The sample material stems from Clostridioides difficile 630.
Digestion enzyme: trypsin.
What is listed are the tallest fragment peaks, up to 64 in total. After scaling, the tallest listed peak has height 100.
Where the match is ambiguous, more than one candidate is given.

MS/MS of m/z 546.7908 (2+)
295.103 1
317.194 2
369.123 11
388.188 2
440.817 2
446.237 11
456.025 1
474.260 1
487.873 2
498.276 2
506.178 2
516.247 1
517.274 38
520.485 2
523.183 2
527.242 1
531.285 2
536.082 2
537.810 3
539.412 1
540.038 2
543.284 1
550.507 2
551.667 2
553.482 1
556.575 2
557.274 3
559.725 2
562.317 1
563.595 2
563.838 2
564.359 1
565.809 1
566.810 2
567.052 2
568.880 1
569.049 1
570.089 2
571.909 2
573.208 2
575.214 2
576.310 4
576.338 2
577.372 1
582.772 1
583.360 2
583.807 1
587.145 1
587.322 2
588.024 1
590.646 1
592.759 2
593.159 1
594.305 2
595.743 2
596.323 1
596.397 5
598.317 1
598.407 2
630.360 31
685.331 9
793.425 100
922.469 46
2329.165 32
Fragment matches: 317.194 y3 | 446.237 y4 | 517.274 y5 | 630.360 y6 | 793.425 y7 | 922.469 y8 | 576.310 b5
First choice: GIEYLAEAAR
Probability: 0.99
Chemical formula: C48H77N13O16; Error: +5.4 ppm; Backbone bonds with an ion: 6 of 9; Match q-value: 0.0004; Residues the ladder does not order: G1-I2, A8-R10